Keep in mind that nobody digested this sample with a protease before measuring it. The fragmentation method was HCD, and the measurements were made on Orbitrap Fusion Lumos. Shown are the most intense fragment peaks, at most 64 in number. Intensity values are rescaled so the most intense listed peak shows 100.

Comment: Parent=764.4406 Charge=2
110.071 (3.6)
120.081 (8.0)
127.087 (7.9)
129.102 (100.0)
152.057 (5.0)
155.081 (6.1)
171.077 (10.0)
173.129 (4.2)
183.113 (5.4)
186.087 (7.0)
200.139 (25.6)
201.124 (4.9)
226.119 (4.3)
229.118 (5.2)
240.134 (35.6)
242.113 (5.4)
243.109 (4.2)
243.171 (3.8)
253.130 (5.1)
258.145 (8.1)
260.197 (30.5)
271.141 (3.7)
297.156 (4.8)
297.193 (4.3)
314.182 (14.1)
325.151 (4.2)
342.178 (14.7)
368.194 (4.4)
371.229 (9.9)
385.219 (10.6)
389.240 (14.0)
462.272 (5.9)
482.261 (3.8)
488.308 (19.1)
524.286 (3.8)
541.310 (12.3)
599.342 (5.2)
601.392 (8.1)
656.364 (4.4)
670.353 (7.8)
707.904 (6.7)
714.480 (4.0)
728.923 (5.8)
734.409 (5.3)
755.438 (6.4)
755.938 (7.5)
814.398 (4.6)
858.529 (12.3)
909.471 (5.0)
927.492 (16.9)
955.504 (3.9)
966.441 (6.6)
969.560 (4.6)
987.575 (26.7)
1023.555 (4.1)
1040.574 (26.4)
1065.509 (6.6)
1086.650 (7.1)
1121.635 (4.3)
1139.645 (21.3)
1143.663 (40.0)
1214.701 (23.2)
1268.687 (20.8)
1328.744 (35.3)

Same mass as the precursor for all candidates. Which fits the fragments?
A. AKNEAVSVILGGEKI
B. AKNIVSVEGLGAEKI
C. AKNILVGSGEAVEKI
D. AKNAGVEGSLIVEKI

D = AKNAGVEGSLIVEKI. Matches among the b and y ions: 9 for A, 9 for B, 11 for C and 22 for D.

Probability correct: 99%
Peak assignments:
mz,ion
260.197,y2
389.240,y3
488.308,y4
601.392,y5
714.480,y6
858.529,y8
987.575,y9
1086.650,y10
1143.663,y11
1214.701,y12
1328.744,y13
728.923,y14²⁺
200.139,b2
314.182,b3
385.219,b4
541.310,b6
670.353,b7
814.398,b9
927.492,b10
1040.574,b11
1139.645,b12
1268.687,b13
243.171,y2-NH3
371.229,y3-H2O
969.560,y9-H2O
599.342,y12-NH3²⁺
656.364,y13-NH3²⁺
183.113,b2-NH3
297.156,b3-NH3
368.194,b4-NH3
524.286,b6-NH3
909.471,b10-H2O
1023.555,b11-NH3
1121.635,b12-H2O
755.438,precursor-H2O²⁺
186.087,int NA
229.118,int VE
240.134,int EK-H2O
243.109,int NAG
258.145,int EK
342.178,int NAGV
755.938,precursor-H2O²⁺+i
Likely also present: SLQWGHQEVPAKF/2 at m/z 763.89, with b2 201.124, y4 462.272, y8 955.504, b8 966.441, b9 1065.509